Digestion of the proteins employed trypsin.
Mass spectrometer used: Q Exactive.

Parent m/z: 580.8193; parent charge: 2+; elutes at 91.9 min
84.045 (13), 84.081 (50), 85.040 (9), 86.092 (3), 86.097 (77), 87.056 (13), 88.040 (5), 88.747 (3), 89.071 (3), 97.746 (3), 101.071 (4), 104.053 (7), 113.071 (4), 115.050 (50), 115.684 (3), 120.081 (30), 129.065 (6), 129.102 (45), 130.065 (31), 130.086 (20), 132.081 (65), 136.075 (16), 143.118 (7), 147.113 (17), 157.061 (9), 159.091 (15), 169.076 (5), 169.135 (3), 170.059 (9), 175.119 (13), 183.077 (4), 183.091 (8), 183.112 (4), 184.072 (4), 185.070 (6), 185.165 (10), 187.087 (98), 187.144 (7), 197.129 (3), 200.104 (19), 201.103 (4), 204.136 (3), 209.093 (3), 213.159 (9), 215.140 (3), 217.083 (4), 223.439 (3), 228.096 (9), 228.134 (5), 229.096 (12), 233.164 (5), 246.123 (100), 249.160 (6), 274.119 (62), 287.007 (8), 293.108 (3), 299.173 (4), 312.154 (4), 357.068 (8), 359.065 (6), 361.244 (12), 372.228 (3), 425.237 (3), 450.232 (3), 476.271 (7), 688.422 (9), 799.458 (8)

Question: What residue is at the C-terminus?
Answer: K (lysine).

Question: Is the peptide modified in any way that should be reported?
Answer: No, none.

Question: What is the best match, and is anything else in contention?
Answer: SWAQVLDTLK (confidence 0.99)

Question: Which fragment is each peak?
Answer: Imm-Q-NH3 at 84.045 | Imm-K-NH3 at 84.081 | Imm-L/I at 86.097 | Imm-D at 88.040 | Imm-Q at 101.071 | y1-H2O at 129.102 | y1-NH3 at 130.086 | y1 at 147.113 | Imm-W at 159.091 | a2 at 246.123 | b2 at 274.119 | int AQV at 299.173 | y3 at 361.244 | y4 at 476.271 | y6 at 688.422 | y7-NH3 at 799.458